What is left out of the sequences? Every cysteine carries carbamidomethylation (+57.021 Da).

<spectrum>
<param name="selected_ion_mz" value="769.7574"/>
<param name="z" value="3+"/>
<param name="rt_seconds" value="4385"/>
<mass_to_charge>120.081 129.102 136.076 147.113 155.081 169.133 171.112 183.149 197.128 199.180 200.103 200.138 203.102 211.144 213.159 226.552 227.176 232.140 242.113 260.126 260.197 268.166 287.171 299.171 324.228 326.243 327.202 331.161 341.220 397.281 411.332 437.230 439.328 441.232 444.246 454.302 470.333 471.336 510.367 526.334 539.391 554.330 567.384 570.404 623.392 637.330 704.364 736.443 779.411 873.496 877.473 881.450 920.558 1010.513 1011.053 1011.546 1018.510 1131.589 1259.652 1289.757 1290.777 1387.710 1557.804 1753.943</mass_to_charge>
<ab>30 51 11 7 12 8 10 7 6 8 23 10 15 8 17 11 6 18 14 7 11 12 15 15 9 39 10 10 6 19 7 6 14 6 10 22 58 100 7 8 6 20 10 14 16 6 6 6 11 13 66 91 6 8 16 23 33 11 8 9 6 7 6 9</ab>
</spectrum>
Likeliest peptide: KASPGIPVGLQQLHPFYIEGR (prob. 0.99)
Error: -1.4 ppm | Bond coverage: 11 of 20 | Organism: Fervidobacterium pennivorans | Order not fixed by the main ion series: K1-A2, P4-I6, P7-V8, G9-L10, P15-F16, Y17-E19, G20-R21
Fragment assignments: immonium F = 120.081; immonium Y = 136.076; b2 = 200.138; y2 = 232.140; int. SPG = 242.113; int. PGI = 268.166; b3 = 287.171; int. GLQ = 299.171; y7++ = 441.232; a6 = 526.334; b6 = 554.330; y5 = 637.330; y13++ = 779.411; y15++ = 877.473; y7 = 881.450; b10 = 920.558; y18++ = 1011.053; y18++ isotope = 1011.546; y8 = 1018.510; y9 = 1131.589; y10 = 1259.652; b13 = 1289.757; y11 = 1387.710; y13 = 1557.804; y15 = 1753.943

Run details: The sample material stems from Fervidobacterium pennivorans DSM 9078. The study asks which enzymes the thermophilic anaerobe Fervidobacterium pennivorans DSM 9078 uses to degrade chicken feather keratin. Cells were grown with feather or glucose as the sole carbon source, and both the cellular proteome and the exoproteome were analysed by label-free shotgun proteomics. Experimental condition: strain: DSM 9078; genome: CP003260. Digestion enzyme: trypsin. Spectra were acquired on Orbitrap Exploris 480.